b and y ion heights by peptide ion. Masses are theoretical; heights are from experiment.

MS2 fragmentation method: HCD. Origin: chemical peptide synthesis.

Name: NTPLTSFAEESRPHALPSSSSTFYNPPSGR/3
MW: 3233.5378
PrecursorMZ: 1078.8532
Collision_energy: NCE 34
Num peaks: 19
175.119 59 y1
216.098 59 b2
416.225 17 y4
513.278 87 y5
790.384 37 y7
951.461 23 y18++
1038.500 23 y9
1073.027 42 y20++
1137.549 24 y21++
1202.070 25 y22++
1237.588 77 y23++
1299.596 21 y12
1311.123 60 y24++
1354.639 99 y25++
1405.162 93 y26++
1461.704 41 y27++
1483.681 100 y14
1510.231 79 y28++
1596.765 23 y15

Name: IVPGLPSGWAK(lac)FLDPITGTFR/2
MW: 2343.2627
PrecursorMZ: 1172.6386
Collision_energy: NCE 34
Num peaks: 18
175.119 10 y1
213.160 4 b2
322.187 2 y2
367.234 4 b4
480.257 6 y4
480.318 3 b5
581.304 7 y5
791.441 100 y7
906.468 14 y8
932.983 4 y16++
1019.552 10 y9
1066.562 3 y19++
1166.620 18 y10
1366.737 11 y11
1437.774 15 y12
1623.853 4 y13
1680.874 3 y14
1864.959 10 y16

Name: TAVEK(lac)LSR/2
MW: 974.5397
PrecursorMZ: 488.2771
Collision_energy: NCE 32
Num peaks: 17
173.092 100 b2
175.119 91 y1
262.151 26 y2
272.160 10 b3
288.179 17 y4++
301.163 13 b5++
352.701 1 y5++
375.235 38 y3
401.203 2 b4
402.235 15 y6++
437.753 5 y7++
575.351 32 y4
601.319 22 b5
704.394 74 y5
714.403 1 b6
803.462 84 y6
874.499 13 y7